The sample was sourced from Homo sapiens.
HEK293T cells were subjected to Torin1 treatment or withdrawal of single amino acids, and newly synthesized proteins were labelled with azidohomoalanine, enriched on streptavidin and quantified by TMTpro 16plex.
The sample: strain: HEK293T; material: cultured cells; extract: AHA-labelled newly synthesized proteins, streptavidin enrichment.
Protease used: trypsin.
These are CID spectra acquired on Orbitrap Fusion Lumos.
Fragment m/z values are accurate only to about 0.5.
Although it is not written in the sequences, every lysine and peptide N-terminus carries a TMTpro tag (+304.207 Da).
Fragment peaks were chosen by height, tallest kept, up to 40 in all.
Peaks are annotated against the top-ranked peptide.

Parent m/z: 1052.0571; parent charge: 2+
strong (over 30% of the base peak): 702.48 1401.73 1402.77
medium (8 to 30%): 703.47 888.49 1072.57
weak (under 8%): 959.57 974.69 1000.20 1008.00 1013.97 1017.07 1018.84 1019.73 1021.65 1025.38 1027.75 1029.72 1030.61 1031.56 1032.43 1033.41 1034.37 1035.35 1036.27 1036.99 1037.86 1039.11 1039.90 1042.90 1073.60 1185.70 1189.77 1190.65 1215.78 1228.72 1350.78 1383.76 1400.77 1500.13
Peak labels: 702.48 -> y6, 1031.56 -> y9, 1215.78 -> y11, 888.49 -> b5, 959.57 -> b6, 1072.57 -> b7, 1185.70 -> b8, 1401.73 -> b10, 1383.76 -> b10-H2O, 703.47 -> y6 M+1, 1032.43 -> y9 M+1, 1073.60 -> b7 M+1, 1402.77 -> b10 M+1
Matches: {"GTYFDAIITDPPYGIR": "90%"}
Modified residues: only the fixed ones | Formula: C92[13C]7H148N20[15N]2O28 | Monoisotopic mass: 2102.1009 Da | Bond coverage: 5 of 15 | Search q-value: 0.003 | Taxon: Homo sapiens